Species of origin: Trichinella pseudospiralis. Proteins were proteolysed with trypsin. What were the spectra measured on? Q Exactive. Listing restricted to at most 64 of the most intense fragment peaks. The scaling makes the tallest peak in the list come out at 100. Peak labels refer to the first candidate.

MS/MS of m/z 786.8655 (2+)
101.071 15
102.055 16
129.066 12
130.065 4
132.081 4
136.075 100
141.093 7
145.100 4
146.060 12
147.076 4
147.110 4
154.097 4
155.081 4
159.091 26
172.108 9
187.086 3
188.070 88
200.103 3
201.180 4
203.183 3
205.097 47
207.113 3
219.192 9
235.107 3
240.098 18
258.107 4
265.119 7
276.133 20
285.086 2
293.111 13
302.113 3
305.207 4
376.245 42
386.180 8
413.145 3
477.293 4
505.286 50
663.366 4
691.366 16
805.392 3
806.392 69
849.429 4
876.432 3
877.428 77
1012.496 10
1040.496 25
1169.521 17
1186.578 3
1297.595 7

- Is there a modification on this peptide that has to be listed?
  Yes, namely an iTRAQ 8-plex tag on the N-terminus.

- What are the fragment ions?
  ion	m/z
y1 +W	205.097
y2 +A	276.133
b1 +[iTRAQ8plex]-A	376.245
b2 +E	505.286
b3 +W	691.366
b4 +D	806.392
b5 +A	877.428
b6 +Y	1040.496
b7 +E	1169.521
b8 +Q	1297.595
y1-H2O	187.086
y3-H2O	386.180
a2	477.293
a3	663.366
a5	849.429
a6	1012.496
internal QA-CO	172.108
internal QA	200.103
internal AY-CO	207.113
internal AY	235.107
internal EQ-H2O	240.098
internal EQ	258.107
internal YE	293.111
internal WD	302.113
imm(Q)	101.071
imm(E)	102.055
imm(Y)	136.075
imm(W)	159.091

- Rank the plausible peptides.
  [iTRAQ8plex]-AEWDAYEQAW
Est. probability: 99%

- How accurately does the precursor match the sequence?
  Calculated m/z 786.8672 implies an error of -2.2 ppm.

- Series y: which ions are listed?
  y1 and y2.

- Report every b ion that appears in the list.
  b1, b2, b3, b4, b5, b6, b7 and b8.

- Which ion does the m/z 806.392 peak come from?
  mz=806.392; ion=b4; description=the first 4 residues (AEWD), charge 1+